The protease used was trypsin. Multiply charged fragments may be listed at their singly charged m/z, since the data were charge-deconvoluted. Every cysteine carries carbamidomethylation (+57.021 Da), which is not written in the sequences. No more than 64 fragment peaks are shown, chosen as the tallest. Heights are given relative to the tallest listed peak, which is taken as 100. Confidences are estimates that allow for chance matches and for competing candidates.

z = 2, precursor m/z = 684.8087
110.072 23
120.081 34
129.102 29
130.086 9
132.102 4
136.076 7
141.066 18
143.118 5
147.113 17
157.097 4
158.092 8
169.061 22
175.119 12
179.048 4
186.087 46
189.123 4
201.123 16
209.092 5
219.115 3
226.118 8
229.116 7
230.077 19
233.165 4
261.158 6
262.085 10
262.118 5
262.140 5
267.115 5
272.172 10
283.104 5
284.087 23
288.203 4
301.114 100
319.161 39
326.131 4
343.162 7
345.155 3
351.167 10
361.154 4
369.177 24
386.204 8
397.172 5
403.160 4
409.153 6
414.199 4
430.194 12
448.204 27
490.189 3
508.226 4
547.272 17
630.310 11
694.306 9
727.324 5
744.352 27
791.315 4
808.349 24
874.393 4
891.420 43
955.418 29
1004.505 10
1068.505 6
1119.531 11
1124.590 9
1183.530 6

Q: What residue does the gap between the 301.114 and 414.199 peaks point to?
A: The interval measures 113.085 and matches leucine or isoleucine (L/I), residue mass 113.084.

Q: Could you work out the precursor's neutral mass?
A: 1367.603 Da, calculated as (m/z − 1.00728) × 2.

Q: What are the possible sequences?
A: ANDLFNM[+15.9949]VEGDK
How sure: firm

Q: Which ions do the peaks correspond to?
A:
ion	m/z
imm(F)	120.081
y1-H2O	129.102
y1-NH3	130.086
y1	147.113
a2	158.092
b2-NH3	169.061
b2	186.087
internal ND	230.077
internal LF-CO	233.165
internal LF	261.158
internal NM[+15.9949]	262.085
internal FN	262.118
y2	262.140
b3-H2O	283.104
b3-NH3	284.087
b3	301.114
y3	319.161
internal NDL	343.162
internal NM[+15.9949]V	361.154
a4	386.204
b4-NH3	397.172
internal FNM[+15.9949]	409.153
b4	414.199
y4-H2O	430.194
y4	448.204
internal FNM[+15.9949]V	508.226
y5	547.272
y6-CH4SO	630.310
y6	694.306
y7-CH4SO	744.352
y7	808.349
y8-CH4SO	891.420
y8	955.418
y9-CH4SO	1004.505
y9	1068.505
y10-CH4SO	1119.531
y10	1183.530